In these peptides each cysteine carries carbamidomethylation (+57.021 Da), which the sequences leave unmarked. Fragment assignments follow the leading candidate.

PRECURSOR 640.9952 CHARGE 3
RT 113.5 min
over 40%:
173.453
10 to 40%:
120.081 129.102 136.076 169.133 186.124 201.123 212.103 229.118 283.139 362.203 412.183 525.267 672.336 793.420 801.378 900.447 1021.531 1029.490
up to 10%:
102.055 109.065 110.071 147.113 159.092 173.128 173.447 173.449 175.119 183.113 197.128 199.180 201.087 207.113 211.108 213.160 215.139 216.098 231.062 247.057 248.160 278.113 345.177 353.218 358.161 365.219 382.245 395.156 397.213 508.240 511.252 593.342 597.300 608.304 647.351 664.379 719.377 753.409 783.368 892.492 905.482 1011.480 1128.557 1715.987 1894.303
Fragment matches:
102.06	imm. E
120.08	imm. F
129.10	y1-H2O+
136.08	imm. Y
147.11	y1+
169.13	int. PV-CO
183.11	b4-NH3++
186.12	b2+
197.13	int. PV
201.09	int. AE
201.12	int. EV-CO
211.11	int. EV-H2O
212.10	int. PN
216.10	int. NT
229.12	int. EV
248.16	y2+
278.11	int. YN
283.14	int. PNA
345.18	y3-NH3+
358.16	int. EVE
362.20	y3+
365.22	b4-NH3+
382.25	b4+
397.21	b8++
412.18	int. PNAE
508.24	y4-NH3+
511.25	int. PNAEV
525.27	y4+
593.34	b6+
608.30	int. PVPNAE
647.35	b7-NH3+
664.38	b7+
672.34	y5+
783.37	y6-H2O+
793.42	b8+
801.38	y6+
892.49	b9+
900.45	y7+
1011.48	y8-H2O+
1021.53	b10+
1029.49	y8+
1128.56	y9+
Peptide: GKPVPNAEVEVEFYNTK [99%]
Modified residues: none | Elemental formula: C87H133N21O28 | Precursor mass error: +0.5 ppm | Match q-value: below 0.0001 | Source protein: Periplasmic component of nickel/cobalt ECF transporter, NikK (SMUL_1631, A0AA86AMC1) | Protein positions: 165-181 | Stretches of unproven order: G1-K2, P3-V4, P5-N6

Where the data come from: Organisms in this study: Sulfurospirillum multivorans and Sulfurospirillum cavolei NBRC 109482. Sample conditions: material: cells; extract: crude extract, short SDS gel cleanup. The proteins underwent trypsin digestion. The spectra come from Orbitrap Fusion, and fragmentation was by HCD.